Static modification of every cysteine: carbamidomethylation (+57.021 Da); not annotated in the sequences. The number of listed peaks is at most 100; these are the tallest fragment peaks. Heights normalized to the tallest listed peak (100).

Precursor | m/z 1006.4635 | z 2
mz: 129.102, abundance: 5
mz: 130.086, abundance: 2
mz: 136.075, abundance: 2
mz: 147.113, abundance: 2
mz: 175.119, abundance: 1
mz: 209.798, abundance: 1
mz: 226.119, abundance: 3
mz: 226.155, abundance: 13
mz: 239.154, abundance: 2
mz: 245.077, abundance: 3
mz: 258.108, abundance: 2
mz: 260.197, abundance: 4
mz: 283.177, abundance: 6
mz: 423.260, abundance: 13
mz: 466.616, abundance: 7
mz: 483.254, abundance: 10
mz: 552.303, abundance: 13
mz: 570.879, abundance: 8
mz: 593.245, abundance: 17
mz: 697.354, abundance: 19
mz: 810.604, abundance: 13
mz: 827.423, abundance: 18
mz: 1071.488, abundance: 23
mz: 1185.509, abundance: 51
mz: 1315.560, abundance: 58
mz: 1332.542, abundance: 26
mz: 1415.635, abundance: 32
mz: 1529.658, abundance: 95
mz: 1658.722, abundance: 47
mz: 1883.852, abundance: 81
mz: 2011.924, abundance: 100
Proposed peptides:
  AGPKEDVDEEDFQEYLK - 99%
Modifications: none
Monoisotopic mass: 2010.9058 Da
Intensity explained: 76%
Cleavages seen: 12 of 16
From protein: Sigma 54 modulation/S30EA ribosomal protein C-terminal domain-containing protein (CHLRE_05g237450v5, A0A2K3DSW0)
Position in protein: 181-197
Fragment assignments:
m/z 129.102: y1-H2O
m/z 130.086: y1-NH3
m/z 136.075: imm(Y)
m/z 147.113: y1
m/z 226.119: b3
m/z 226.155: internal-PK
m/z 245.077: internal-ED
m/z 258.108: internal-QE
m/z 260.197: y2
m/z 283.177: internal-GPK
m/z 423.260: y3
m/z 483.254: b5
m/z 552.303: y4
m/z 593.245: b11²⁺
m/z 697.354: b7
m/z 827.423: y6
m/z 1071.488: y8
m/z 1185.509: b11
m/z 1315.560: y10
m/z 1332.542: b12
m/z 1529.658: y12
m/z 1658.722: y13
m/z 1883.852: y15

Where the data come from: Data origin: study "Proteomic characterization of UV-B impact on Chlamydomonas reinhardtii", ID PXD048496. Organism(s): Chlamydomonas reinhardtii. Recorded for this sample: material: cells, membrane-enriched pellet; treatment: UV-B; time: 16 h; medium: High Salt Medium. Protease: trypsin. Data acquired on Q Exactive HF.